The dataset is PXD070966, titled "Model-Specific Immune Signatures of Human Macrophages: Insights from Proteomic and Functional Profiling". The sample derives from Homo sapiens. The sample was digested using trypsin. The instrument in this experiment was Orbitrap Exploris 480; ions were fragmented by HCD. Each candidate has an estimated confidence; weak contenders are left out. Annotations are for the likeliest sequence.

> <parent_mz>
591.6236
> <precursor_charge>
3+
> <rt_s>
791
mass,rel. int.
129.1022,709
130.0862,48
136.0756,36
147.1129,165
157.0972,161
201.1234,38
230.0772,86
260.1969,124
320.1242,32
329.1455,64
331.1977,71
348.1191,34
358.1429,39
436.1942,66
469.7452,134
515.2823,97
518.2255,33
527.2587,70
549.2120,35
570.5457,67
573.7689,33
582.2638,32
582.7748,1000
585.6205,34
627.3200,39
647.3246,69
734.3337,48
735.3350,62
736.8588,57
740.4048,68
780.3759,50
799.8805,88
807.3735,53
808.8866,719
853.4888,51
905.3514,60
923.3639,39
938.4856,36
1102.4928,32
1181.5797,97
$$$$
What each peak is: 147.1129 [y1 +K], 331.1977 [y3 +PS], 515.2823 [y5 +PS], 1181.5797 [y11], 736.8588 [y14(2+) +GPH], 780.3759 [y15(2+) +S], 808.8866 [y16(2+) +G], 157.0972 [b2 +GV], 130.0862 [y1-NH3], 582.7748 [y11-NH3(2+)], 799.8805 [y16-H2O(2+)], 129.1022 [a2], 585.6205 [prec-H2O(3+)]
Call: GVGSGPHPPDTQQPSPSK, highly likely, 90%
Modifications: none | Molecular formula: C75H117N23O27 | Calculated mass: 1771.8489 Da | Explained intensity: 69% | Cleavages seen: 7 of 17 | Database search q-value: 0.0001 | Organism: Homo sapiens | Precursor neutral mass: 1771.849 Da